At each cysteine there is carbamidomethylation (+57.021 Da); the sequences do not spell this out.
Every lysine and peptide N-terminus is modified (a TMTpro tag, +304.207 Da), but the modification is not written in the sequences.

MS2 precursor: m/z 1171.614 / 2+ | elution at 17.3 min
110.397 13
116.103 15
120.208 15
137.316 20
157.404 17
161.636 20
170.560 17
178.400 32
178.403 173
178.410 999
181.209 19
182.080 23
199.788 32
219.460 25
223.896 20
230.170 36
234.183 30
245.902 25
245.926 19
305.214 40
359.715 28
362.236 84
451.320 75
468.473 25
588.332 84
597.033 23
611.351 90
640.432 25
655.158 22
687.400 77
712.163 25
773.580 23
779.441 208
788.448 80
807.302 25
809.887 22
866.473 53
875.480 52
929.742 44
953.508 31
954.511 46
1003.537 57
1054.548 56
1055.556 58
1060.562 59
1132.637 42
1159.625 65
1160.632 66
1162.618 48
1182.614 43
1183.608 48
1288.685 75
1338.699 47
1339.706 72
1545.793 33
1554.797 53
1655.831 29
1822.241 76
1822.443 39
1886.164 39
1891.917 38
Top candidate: GPEVTSQGVQ(deam)TSSPACK
Match confidence: 98%
Other possibilities: none close
PTMs: deamidation on Q10; Chemical formula: C86[13C]14H166N22[15N]4O35S; Backbone bonds with an ion: 14 of 16; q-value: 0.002; Source protein: Ataxin-2 (ATXN2, Q99700); Species: Homo sapiens; Measured neutral mass: 2341.213 Da
Peak identities: 305.214 is cleaved tag; 362.236 is b1; 451.320 is y1; 588.332 is b3; 611.351 is y2; 687.400 is b4; 779.441 is y4; 788.448 is b5; 866.473 is y5; 875.480 is b6; 953.508 is y6; 1003.537 is b7; 1054.548 is y7; 1055.556 is y7 iso1; 1060.562 is b8; 1159.625 is b9; 1160.632 is b9 iso1; 1162.618 is prec-H2O++; 1183.608 is y8; 1288.685 is b10; 1655.831 is y13; 1891.917 is b16

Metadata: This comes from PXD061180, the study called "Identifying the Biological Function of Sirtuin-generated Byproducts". Sample source (organism): Homo sapiens. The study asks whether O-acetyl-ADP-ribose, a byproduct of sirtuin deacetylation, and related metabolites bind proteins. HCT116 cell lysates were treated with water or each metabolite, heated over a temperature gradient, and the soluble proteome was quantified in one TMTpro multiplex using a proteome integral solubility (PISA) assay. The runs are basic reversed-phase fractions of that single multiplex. Cleaved with trypsin. Instrument: Orbitrap Fusion Lumos; fragmentation: HCD.